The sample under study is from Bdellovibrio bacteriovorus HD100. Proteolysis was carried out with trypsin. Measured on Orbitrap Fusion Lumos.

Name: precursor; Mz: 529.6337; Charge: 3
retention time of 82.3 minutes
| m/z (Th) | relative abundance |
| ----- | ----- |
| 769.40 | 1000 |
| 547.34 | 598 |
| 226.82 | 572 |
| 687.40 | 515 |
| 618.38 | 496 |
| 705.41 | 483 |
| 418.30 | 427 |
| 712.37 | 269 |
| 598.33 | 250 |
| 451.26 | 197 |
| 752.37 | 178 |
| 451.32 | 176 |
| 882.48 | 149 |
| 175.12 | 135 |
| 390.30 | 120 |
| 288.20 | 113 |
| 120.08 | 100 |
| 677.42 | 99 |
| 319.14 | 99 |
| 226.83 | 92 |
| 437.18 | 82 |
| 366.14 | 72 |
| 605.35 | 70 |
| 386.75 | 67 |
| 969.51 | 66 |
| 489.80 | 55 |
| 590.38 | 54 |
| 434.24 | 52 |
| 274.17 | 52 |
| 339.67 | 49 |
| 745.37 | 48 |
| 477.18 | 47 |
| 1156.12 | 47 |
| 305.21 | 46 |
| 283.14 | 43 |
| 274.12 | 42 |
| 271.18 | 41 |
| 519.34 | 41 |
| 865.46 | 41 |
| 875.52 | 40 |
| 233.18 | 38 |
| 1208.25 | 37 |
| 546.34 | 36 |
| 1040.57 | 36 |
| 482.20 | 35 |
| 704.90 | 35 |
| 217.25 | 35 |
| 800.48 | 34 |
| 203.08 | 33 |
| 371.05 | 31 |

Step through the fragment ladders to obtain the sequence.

The uncharged mass of the precursor at m/z 529.6337 (3+) is 1585.879 Da.

y series, C-terminal end first, starting from the mass of water plus a proton (19.018):
y1 175.12: +156.10 = R
y2 288.20: +113.08 = L/I
y3 451.26: +163.06 = Y
y4 598.33: +147.07 = F
y5 712.37: +114.04 = N
y6 769.40: +57.03 = G
y7 882.48: +113.08 = L/I
y8 969.51: +87.03 = S
MH+ exceeds the last y ion by 617.38, corresponding to a gap that this step does not resolve

Series: b; read from: N-terminus; start: a proton (1.007):
b1 418.30: +417.29 = L/I with the terminal +304.21
b2 547.34: +129.04 = E
b3 618.38: +71.04 = A
b4 705.41: +87.03 = S
b6 875.52: +170.11 = perhaps A + V, or G + L/I (order unknown)

For the matched peptide, [+304.2071]-IEASLGNFYLR, the calculated mass is 1585.879 Da. Telling L from I takes more than these masses.

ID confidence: near certain, 99%
Annotated peaks: 175.12 y1 | 288.20 y2 | 451.26 y3 | 598.33 y4 | 712.37 y5 | 769.40 y6 | 882.48 y7 | 969.51 y8 | 418.30 b1 | 547.34 b2 | 618.38 b3 | 705.41 b4 | 875.52 b6 | 271.18 y2-NH3 | 434.24 y3-NH3 | 752.37 y6-NH3 | 865.46 y7-NH3 | 687.40 b4-H2O | 800.48 b5-H2O | 390.30 a1 | 519.34 a2 | 590.38 a3 | 677.42 a4 | 319.14 int. GNF | 120.08 immonium F | 305.21 intact tag